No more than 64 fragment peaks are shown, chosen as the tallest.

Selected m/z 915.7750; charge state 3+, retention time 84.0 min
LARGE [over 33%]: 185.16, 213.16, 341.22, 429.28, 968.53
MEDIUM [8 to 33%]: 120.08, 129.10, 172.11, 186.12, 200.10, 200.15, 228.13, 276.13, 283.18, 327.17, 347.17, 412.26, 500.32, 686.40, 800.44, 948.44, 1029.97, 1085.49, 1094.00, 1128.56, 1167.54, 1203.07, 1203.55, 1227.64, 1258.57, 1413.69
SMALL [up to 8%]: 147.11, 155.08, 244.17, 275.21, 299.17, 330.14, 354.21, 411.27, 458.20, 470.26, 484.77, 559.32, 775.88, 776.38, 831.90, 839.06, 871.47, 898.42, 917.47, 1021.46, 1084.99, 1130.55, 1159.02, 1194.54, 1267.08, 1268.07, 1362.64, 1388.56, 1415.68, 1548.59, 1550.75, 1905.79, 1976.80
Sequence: LVQAFQYTDEHGEVC(+57.02)PANWAPGKK
Confidence: secure, 99%
Modifications: carbamidomethylation on C15 | Molecular formula: C123H181N33O37S | Error: +0.5 ppm | Share of listed intensity explained: 81% | Backbone bonds with an ion: 18 of 23 | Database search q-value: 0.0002 | Protein: thioredoxin-dependent peroxiredoxin (GEV33_009114, A0A8J6LHL4) | Protein positions: 156-179 | Taxon: Tenebrio molitor | Order not fixed by the main ion series: L1-V2, T8-E10, G12-E13, P21-G22
Ion assignments: 147.11 = y1 | 275.21 = y2 | 429.28 = y4 | 500.32 = y5 | 686.40 = y6 | 800.44 = y7 | 871.47 = y8 | 968.53 = y9 | 484.77 = y9 2+ | 1128.56 = y10 | 1227.64 = y11 | 1413.69 = y13 | 1550.75 = y14 | 775.88 = y14 2+ | 948.44 = y17 2+ | 1029.97 = y18 2+ | 1094.00 = y19 2+ | 1167.54 = y20 2+ | 1267.08 = y22 2+ | 213.16 = b2 | 341.22 = b3 | 412.26 = b4 | 559.32 = b5 | 1159.02 = b20 2+ | 129.10 = y1-H2O | 411.27 = y4-H2O | 831.90 = y15-NH3 2+ | 1084.99 = y19-H2O 2+ | 1085.49 = y19-NH3 2+ | 1194.54 = y21-NH3 2+ | 1258.57 = y22-NH3 2+ | 1021.46 = b18-H2O 2+ | 185.16 = a2 | 155.08 = internal PG | 172.11 = internal QA-CO | 186.12 = internal GK | 200.10 = internal QA | 228.13 = internal VQ | 276.13 = internal FQ | 283.18 = internal PGK | 299.17 = internal VQA | 347.17 = internal QAF | 354.21 = internal APGK | 120.08 = Imm-F | 776.38 = y14 2+ iso1

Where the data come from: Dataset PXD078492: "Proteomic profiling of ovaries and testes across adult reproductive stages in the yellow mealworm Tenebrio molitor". Sample: Tenebrio molitor. The sample: material: ovary; time: 1 days post-eclosion. Digestion enzyme: trypsin. The measurements used Q Exactive HF as the mass spectrometer and HCD for fragmentation.